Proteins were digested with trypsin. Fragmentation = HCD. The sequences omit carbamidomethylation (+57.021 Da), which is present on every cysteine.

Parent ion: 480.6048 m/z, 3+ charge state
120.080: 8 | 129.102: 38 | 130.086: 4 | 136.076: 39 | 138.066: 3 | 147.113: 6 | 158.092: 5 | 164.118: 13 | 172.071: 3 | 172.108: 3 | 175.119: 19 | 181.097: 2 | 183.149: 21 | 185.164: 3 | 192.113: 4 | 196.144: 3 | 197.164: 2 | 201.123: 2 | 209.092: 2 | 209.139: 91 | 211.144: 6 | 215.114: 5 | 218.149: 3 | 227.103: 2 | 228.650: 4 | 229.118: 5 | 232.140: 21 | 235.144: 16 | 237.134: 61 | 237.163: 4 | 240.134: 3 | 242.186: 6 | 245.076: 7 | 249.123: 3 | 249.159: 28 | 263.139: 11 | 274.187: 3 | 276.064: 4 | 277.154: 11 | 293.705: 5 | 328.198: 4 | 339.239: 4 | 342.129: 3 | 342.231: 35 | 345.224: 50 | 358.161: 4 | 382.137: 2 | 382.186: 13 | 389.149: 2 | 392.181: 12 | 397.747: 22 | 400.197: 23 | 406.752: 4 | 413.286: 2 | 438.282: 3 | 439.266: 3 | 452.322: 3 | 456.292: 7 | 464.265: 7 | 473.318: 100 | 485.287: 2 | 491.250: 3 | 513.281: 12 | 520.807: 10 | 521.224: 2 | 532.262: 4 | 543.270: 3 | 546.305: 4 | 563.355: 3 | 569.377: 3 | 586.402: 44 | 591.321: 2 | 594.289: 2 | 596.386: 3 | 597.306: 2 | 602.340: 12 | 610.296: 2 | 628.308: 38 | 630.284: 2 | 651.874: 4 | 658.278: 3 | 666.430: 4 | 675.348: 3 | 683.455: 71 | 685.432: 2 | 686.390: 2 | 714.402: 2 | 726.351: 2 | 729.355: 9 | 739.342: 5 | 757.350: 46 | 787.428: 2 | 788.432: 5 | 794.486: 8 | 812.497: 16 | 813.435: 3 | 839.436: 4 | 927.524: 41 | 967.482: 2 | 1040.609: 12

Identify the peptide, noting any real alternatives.
- HVYLDEPIKIGR [high]

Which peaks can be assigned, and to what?
473.318 y_4, 209.139 a_2, 683.455 y_6, 237.134 b_2, 345.224 y_3, 757.350 b_6, 586.402 y_5, 927.524 y_8, 136.076 immonium Y, 628.308 b_5, 342.231 y_6^2+, 249.159 int YL-CO, 400.197 b_3, 397.747 y_7-H2O^2+, 232.140 y_2, 183.149 int PI-CO, 175.119 y_1, 812.497 y_7, 235.144 int VY-CO, 382.186 b_3-H2O, 392.181 int YLD, 602.340 y_10^2+, 1040.609 y_9, 513.281 b_4, 277.154 int YL, 263.139 int VY, 520.807 y_9^2+, 729.355 a_6, 794.486 y_7-H2O, 464.265 y_8^2+, 245.076 int DE, 456.292 y_4-NH3, 211.144 int PI, 242.186 int IK, 229.118 int LD, 739.342 b_6-H2O, 158.092 y_1-NH3, 293.705 y_5^2+, 215.114 y_2-NH3, 339.239 int PIK, 237.163 y_4^2+, 406.752 y_7^2+, 666.430 y_6-NH3, 358.161 int LDE, 228.650 y_4-NH3^2+, 328.198 y_3-NH3, 651.874 y_11^2+, 342.129 int DEP, 452.322 int PIKI, 569.377 y_5-NH3, 491.250 int VYLD, 227.103 int EP, 201.123 int LD-CO, 967.482 b_8, 485.287 a_4, 521.224 int YLDE, 610.296 b_5-H2O, 209.092 int EP-H2O

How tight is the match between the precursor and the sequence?
The deviation from the calculated m/z of 480.6050 is -0.5 ppm.